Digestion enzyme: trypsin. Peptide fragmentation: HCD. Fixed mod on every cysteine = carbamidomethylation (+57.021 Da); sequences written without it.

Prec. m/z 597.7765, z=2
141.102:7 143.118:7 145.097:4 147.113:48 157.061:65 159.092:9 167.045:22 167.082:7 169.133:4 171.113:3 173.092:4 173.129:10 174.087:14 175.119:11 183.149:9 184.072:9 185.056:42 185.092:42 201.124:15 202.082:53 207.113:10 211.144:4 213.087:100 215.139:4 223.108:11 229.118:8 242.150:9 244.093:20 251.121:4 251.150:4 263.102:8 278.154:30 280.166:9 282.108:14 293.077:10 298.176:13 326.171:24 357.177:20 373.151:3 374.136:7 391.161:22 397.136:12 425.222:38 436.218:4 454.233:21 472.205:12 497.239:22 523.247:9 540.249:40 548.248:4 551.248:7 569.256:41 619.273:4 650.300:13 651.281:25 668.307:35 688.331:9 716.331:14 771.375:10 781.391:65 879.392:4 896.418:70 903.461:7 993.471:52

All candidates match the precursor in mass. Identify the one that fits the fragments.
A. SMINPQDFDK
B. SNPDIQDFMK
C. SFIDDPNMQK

The answer is B.

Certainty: 0.99
Ion assignments: 147.113 y1, 278.154 y2, 425.222 y3, 540.249 y4, 668.307 y5, 781.391 y6, 896.418 y7, 993.471 y8, 497.239 y8++, 202.082 b2, 650.300 y5-H2O, 651.281 y5-NH3, 879.392 y7-NH3, 184.072 b2-H2O, 185.056 b2-NH3, 282.108 b3-NH3, 397.136 b4-NH3, 174.087 a2, 185.092 int(PD-CO), 201.124 int(DI-CO), 213.087 int(PD), 229.118 int(DI), 242.150 int(IQ), 244.093 int(QD), 263.102 int(DF), 326.171 int(PDI), 357.177 int(DIQ), 391.161 int(QDF), 454.233 int(PDIQ), 472.205 int(DIQD), 569.256 int(PDIQD), 716.331 int(PDIQDF)